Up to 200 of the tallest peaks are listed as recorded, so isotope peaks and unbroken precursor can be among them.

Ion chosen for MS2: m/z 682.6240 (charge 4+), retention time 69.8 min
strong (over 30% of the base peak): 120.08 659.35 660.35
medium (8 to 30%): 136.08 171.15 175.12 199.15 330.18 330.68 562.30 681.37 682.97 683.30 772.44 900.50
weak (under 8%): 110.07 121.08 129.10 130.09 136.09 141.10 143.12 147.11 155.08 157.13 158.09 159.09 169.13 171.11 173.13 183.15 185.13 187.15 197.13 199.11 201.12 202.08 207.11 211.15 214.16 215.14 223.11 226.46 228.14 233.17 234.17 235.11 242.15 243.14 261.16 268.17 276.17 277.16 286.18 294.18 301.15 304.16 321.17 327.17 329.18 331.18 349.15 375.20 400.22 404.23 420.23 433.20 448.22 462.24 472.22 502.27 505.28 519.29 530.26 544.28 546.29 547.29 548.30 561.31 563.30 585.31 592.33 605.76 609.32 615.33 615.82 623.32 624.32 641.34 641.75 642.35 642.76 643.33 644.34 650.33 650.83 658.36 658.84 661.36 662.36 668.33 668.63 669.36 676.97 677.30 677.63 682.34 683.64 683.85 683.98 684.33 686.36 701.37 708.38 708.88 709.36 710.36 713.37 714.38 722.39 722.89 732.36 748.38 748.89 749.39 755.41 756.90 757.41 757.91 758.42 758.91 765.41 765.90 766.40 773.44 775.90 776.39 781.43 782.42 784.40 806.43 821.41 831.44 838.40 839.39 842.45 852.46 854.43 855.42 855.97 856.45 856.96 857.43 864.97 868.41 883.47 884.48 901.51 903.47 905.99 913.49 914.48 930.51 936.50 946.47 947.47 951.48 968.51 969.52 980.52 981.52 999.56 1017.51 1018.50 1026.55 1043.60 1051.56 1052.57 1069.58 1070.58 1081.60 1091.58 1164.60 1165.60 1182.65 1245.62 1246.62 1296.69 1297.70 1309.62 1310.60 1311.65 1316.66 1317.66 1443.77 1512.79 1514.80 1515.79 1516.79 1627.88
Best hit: VVSNFIAQAIRDEALTVQLPGTQTR
Estimated confidence: high, 90%
Monoisotopic mass: 2726.4715 Da
Precursor error: -1.7 ppm
Intensity explained: 56%
Precursor neutral mass: 2726.467 Da
Order taken from the database: I6-A9, R11-E13
Ion assignments: 120.08 immonium F, 121.08 immonium F M+1, 155.08 internal-PG, 157.13 internal-IA-CO, 158.09 y1-NH3, 171.15 a2, 173.13 internal-TV-CO, 175.12 y1, 183.15 internal-LP-CO, 185.13 internal-IA, 187.15 internal-LT-CO, 197.13 internal-LT-H2O, 199.15 b2, 201.12 internal-TV, 202.08 internal-SN, 211.15 internal-LP, 214.16 internal-QL-CO, 215.14 internal-LT, 228.14 internal-VQ, 233.17 internal-FI-CO, 234.17 internal-FI-CO M+1, 242.15 internal-QL, 261.16 internal-FI, 268.17 b3-H2O, 276.17 y2, 286.18 b3, 301.15 internal-VSN, 321.17 y6-H2O++, 329.18 internal-TVQ, 330.18 y6++, 330.68 y6++ M+1, 331.18 y6++ M+2, 349.15 internal-SNF, 375.20 internal-NFI, 400.22 b4, 404.23 y3, 448.22 internal-VSNF, 462.24 internal-SNFI, 472.22 internal-RDEA, 505.28 y4, 519.29 a5, 530.26 b5-NH3, 544.28 y5-H2O, 547.29 b5, 548.30 b5 M+1, 562.30 y5, 563.30 y5 M+1, 641.34 y6-H2O, 659.35 y6, 660.35 y6 M+1, 661.36 y6 M+2, 713.37 b13-H2O++, 714.38 b7-NH3, 722.39 b13++, 722.89 b13++ M+1, 749.39 b14-NH3++, 755.41 y7-NH3, 757.91 b14++, 772.44 y7, 773.44 y7 M+1, 842.45 b8-NH3, 855.97 b16-H2O++, 856.45 b16-NH3++, 856.96 b16-NH3++ M+1, 864.97 b16++, 883.47 y8-NH3, 900.50 y8, 905.99 b17-NH3++, 913.49 b9-NH3, 930.51 b9, 999.56 y9, 1043.60 b10, 1443.77 b13, 1514.80 b14, 1515.79 b14 M+1, 1516.79 b14 M+2, 1627.88 b15

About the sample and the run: enzyme=trypsin. Method used for fragmentation: HCD.